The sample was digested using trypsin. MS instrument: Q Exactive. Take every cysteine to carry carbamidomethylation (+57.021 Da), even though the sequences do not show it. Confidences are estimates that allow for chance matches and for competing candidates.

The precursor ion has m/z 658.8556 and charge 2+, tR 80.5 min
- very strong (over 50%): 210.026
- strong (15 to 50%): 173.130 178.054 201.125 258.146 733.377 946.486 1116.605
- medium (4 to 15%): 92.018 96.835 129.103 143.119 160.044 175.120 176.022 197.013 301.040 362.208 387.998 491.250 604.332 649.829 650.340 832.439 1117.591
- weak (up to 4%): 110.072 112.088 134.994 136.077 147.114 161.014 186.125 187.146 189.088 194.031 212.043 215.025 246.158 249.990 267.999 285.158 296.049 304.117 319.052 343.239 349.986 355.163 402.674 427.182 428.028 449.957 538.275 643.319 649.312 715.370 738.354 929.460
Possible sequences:
  SLGLNVELENTK [0.99]
Mods: none; Calculated monoisotopic mass: 1315.6983 Da; Error: -1.3 ppm; Share of listed intensity explained: 43%; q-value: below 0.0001; Precursor neutral mass: 1315.697 Da
Peak annotations: 147.114 = y(1), 362.208 = y(3), 491.250 = y(4), 604.332 = y(5), 733.377 = y(6), 832.439 = y(7), 946.486 = y(8), 1116.605 = y(10), 201.125 = b(2), 258.146 = b(3), 129.103 = y(1)-H2O, 715.370 = y(6)-H2O, 929.460 = y(8)-NH3, 173.130 = a(2), 650.340 = parent-NH3++, 285.158 = int GLN